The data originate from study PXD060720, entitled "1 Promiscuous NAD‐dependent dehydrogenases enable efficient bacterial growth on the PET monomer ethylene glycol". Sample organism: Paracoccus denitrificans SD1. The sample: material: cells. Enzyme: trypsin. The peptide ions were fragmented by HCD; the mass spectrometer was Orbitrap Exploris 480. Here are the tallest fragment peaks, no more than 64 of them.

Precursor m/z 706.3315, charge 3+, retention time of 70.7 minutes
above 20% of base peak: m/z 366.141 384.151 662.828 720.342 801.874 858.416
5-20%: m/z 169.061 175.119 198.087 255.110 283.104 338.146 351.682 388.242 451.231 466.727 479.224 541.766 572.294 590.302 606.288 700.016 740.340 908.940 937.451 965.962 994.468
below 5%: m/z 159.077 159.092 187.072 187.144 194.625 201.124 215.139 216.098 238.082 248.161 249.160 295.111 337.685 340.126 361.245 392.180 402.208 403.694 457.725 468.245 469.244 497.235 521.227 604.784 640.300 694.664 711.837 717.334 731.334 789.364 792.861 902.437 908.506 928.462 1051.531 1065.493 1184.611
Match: EGGGTLYDLEYLTDSDGRR (confidence 99%)
Mods: none; Elemental formula: C89H137N25O35; Explained intensity: 67%; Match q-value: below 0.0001; Precursor neutral mass: 2115.973 Da
Fragment annotation: 159.077 (a2), 169.061 (b2-H2O), 175.119 (y1), 187.072 (b2), 187.144 (int(TL-CO)), 194.625 (y3²⁺), 215.139 (int(TL)), 216.098 (a3), 283.104 (b4-H2O), 384.151 (b5-H2O), 388.242 (y3), 392.180 (int(LYD)), 403.694 (y7²⁺), 451.231 (y8-H2O²⁺), 497.235 (b6-H2O), 521.227 (int(YDLE)), 541.766 (y9²⁺), 572.294 (y5-H2O), 590.302 (y5), 606.288 (y10²⁺), 662.828 (y11²⁺), 720.342 (y12²⁺), 801.874 (y13²⁺), 858.416 (y14²⁺), 902.437 (y8-NH3), 908.940 (y15²⁺), 937.451 (y16²⁺), 965.962 (y17²⁺), 994.468 (y18²⁺), 1065.493 (y9-NH3)